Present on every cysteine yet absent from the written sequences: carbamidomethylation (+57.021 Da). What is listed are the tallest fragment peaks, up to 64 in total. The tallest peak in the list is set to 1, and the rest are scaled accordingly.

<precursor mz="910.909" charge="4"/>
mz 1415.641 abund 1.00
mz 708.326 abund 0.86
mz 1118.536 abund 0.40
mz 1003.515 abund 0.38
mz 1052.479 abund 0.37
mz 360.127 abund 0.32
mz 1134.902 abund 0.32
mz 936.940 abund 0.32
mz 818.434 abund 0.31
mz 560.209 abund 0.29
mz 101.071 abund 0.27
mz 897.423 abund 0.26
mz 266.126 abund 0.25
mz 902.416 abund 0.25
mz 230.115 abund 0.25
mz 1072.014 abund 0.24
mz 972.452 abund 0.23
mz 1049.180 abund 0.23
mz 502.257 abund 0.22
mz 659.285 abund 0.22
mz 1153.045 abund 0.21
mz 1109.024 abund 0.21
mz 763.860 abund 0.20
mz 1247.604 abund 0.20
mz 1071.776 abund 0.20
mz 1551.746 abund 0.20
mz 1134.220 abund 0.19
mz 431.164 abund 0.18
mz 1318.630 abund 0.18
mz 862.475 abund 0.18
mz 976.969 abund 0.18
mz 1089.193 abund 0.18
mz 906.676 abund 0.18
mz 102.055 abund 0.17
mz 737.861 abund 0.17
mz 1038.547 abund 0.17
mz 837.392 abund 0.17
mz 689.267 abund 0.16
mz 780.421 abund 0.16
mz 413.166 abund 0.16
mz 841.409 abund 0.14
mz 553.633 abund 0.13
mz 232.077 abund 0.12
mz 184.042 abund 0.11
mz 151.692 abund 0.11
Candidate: QTM[Oxidation]AEVFEKEQSICAAEEQPAEDGQGETNKNR (60%)
Measured neutral mass: 3639.607 Da
Marked peaks:
  101.071 a1
  102.055 imm E
  230.115 b2
  360.127 b3-NH3
  431.164 b4-NH3
  502.257 y9++
  560.209 b5-NH3
  659.285 b6-NH3
  708.326 y13++
  763.860 y14-NH3++
  818.434 y7
  906.676 prec-NH3++++
  936.940 y17++
  972.452 y18++
  1003.515 y9
  1052.479 y19++
  1109.024 y20++
  1118.536 y10
  1318.630 y12
  1415.641 y13

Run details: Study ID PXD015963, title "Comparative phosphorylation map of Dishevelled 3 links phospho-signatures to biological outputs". The sample is from Homo sapiens. Sample conditions: strain: HEK293T; material: cells, anti-FLAG immunoprecipitate (DVL3 gel band); genotype: FLAG-DVL3 overexpression; treatment: Aurora A co-expression; extract: TiO2 phosphopeptide enrichment. The proteins were cleaved with trypsin. Fragment spectra were generated by HCD and measured on LTQ Orbitrap Elite.